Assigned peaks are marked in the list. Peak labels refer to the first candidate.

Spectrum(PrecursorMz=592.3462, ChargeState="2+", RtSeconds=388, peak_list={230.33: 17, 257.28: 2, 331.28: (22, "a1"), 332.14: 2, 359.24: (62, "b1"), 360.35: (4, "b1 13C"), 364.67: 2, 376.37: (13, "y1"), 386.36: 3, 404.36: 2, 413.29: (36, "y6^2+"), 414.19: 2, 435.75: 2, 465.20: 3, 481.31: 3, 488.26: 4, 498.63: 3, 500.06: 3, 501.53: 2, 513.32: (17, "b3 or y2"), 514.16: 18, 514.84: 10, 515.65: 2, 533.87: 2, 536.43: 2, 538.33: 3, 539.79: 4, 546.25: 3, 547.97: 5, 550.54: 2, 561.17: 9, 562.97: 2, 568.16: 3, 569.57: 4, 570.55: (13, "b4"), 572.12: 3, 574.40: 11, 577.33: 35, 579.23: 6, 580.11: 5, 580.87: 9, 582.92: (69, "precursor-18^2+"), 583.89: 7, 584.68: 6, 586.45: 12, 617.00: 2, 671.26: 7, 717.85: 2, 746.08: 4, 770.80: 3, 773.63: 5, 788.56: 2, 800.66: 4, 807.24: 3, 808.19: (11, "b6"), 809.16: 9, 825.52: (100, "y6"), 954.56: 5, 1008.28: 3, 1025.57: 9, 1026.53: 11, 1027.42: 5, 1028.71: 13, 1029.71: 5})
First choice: (+229.16)-EPGGTHK(+229.16)
Probability: 0.99
Theoretical neutral mass: 1182.6763 Da; Error: +1.3 ppm; Order not fixed by the main ion series: P2-G4, T5-H6

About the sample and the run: The study covers Homo sapiens and Mus musculus. Recorded for this sample: material: sorted blood reticulocytes; method: TMT multiplexed, SPS-MS3 with FAIMS; fraction: BPRP fraction 11. Proteolysis: trypsin. Which fragmentation method? CID. The fragment scans are low resolution (about ±0.5 m/z).